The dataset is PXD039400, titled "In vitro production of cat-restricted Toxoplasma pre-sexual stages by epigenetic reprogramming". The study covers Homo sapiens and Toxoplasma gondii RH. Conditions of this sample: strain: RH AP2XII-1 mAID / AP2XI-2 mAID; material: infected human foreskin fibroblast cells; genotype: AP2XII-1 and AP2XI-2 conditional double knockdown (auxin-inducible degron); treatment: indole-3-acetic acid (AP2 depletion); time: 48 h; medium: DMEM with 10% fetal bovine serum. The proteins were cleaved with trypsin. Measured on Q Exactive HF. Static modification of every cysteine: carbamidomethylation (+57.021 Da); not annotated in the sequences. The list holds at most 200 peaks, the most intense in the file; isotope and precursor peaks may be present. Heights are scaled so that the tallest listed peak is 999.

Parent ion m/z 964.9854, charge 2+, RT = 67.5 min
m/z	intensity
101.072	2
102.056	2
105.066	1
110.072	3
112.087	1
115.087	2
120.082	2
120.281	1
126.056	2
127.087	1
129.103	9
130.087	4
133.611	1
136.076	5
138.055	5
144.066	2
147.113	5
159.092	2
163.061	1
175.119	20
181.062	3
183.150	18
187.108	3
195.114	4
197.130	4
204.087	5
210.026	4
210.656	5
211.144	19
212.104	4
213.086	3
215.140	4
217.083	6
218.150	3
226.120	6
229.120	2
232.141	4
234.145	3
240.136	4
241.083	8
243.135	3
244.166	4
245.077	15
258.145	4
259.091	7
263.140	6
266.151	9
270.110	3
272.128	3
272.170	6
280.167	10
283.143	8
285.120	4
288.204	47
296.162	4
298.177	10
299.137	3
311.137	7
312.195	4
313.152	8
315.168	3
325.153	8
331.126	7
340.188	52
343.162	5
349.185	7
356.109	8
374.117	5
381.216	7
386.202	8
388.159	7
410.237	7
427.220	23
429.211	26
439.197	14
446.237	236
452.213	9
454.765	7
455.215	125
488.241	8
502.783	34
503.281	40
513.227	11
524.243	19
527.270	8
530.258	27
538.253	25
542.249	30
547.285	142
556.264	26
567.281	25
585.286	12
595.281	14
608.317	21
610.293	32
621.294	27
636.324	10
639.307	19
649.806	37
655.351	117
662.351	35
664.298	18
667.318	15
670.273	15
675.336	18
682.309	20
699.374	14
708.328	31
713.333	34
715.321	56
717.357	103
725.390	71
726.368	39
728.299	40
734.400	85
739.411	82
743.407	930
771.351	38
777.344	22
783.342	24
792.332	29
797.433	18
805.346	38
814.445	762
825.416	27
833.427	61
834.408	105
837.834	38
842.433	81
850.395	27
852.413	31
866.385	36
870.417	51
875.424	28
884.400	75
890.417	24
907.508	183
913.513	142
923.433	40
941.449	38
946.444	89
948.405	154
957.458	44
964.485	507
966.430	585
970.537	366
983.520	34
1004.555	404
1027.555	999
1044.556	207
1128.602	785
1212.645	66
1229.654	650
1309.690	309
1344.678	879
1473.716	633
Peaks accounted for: 175.119 [y1 +R] | 349.185 [y3 +SS] | 446.237 [y4 +P] | 547.285 [y5 +T] | 743.407 [y7 +PV] | 814.445 [y8 +A] | 913.513 [y9 +V] | 970.537 [y10 +G] | 1027.555 [y11 +G] | 1128.602 [y12 +T] | 1229.654 [y13 +T] | 1344.678 [y14 +D] | 1473.716 [y15 +E] | 842.433 [y17²⁺ +PL] | 343.162 [b4] | 585.286 [b6 +LE] | 429.211 [y4-NH3] | 530.258 [y5-NH3] | 725.390 [y7-H2O] | 833.427 [y17-H2O²⁺] | 325.153 [b4-H2O] | 567.281 [b6-H2O] | 682.309 [b7-H2O] | 884.400 [b9-H2O] | 315.168 [a4] | 183.150 [internal PL-CO] | 197.130 [internal PV] | 211.144 [internal PL] | 215.140 [internal LE-CO] | 217.083 [internal DT] | 243.135 [internal LE] | 245.077 [internal ED] | 280.167 [internal SPL-H2O] | 298.177 [internal SPL] | 340.188 [internal PLE] | 427.220 [internal SPLE] | 455.215 [internal PLED] | 556.264 [internal PLEDT] | 102.056 [imm(E)] | 112.087 [imm(R-NH3)]
Sequence: GTSPLEDTTGGVAPVTPSSR (confidence 99%)
Modified residues: none; Formula: C80H133N23O32; Monoisotopic mass: 1927.9487 Da; Protein's organism: Toxoplasma gondii; Neutral mass: 1927.956 Da; Residues whose order the peaks leave open: G1-S3, P14-V15